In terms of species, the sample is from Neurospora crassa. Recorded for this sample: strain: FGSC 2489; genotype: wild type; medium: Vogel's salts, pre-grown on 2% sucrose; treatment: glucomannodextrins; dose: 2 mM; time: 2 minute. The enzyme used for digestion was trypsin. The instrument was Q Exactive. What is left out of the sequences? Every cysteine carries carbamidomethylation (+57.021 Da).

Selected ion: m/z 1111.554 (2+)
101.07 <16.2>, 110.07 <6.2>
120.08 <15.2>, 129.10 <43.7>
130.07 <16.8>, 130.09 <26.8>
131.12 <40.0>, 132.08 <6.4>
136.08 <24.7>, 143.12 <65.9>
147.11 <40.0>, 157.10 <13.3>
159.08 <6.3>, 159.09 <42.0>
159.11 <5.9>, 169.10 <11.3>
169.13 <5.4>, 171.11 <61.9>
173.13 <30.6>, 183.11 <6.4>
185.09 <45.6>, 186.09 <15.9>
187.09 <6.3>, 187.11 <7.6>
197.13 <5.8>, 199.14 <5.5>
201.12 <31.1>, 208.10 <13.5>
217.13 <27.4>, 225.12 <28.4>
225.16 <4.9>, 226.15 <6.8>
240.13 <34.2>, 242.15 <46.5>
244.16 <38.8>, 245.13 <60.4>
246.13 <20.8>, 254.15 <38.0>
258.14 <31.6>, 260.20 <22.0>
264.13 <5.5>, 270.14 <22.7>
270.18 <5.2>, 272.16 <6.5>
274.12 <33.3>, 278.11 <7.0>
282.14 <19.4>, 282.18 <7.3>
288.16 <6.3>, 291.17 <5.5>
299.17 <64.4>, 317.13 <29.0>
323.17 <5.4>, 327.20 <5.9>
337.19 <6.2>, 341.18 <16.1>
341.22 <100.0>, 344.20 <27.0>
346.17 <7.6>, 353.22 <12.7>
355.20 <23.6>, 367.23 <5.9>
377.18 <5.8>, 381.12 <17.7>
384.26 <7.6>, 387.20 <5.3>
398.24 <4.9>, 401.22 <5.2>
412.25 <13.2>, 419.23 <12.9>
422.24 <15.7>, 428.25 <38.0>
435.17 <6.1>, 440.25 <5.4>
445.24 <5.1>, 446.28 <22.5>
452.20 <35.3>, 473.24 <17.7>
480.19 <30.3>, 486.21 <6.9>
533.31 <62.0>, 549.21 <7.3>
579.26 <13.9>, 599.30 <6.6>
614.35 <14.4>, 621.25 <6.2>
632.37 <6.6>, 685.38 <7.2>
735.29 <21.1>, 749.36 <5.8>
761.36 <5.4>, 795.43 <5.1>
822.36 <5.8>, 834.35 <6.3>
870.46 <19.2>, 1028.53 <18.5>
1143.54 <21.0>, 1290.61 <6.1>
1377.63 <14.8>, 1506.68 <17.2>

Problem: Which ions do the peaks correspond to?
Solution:
  147.11 y1
  244.16 y2
  341.22 y3
  428.25 y4
  614.35 y6
  685.38 y7
  870.46 y9
  1028.53 y11
  1143.54 y12
  1290.61 y13
  1506.68 y15
  171.11 b2
  272.16 b3
  129.10 y1-H2O
  130.09 y1-NH3
  226.15 y2-H2O
  795.43 y8-H2O
  254.15 b3-H2O
  355.20 b4-H2O
  143.12 a2
  240.13 int ASV-H2O
  258.14 int ASV
  264.13 int SPP-H2O
  282.14 int SPP
  344.20 int PFV
  346.17 int TPF
  445.24 int TPFV
  473.24 int PFVE
  101.07 imm(Q)
  120.08 imm(F)

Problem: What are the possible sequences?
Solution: GITTPFVESFDSAGQASVSPPK
Reliability: 99%
Next best: -

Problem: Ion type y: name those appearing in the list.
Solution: y1, y2, y3, y4, y6, y7, y9, y11, y12, y13 and y15.

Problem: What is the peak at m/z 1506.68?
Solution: m/z 1506.68 is identified as y15, representing the last 15 residues (ESFDSAGQASVSPPK), charge 1+.